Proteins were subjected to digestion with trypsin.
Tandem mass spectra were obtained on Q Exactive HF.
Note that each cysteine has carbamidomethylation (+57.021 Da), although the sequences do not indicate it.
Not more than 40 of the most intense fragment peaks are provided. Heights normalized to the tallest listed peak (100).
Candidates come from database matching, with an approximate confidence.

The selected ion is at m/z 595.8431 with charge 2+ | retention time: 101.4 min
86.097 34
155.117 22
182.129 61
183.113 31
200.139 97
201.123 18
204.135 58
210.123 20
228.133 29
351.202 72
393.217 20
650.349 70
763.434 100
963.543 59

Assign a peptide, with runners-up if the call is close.
QVTVLGEIFGK (99%)

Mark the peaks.
- 204.135: y2
- 351.202: y3
- 650.349: y6
- 763.434: y7
- 963.543: y9
- 228.133: b2
- 210.123: b2-H2O
- 200.139: a2
- 183.113: internal VT-H2O
- 201.123: internal VT
- 86.097: imm L/I

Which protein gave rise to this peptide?
ABC transporter substrate-binding protein (PWF71_03625, A0AAJ6ARD7, Microbacterium maritypicum), residues 159 to 169 (shared; other genes: 3).

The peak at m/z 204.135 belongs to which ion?
m/z 204.135 represents y2, namely the last 2 residues (GK), charge 1+.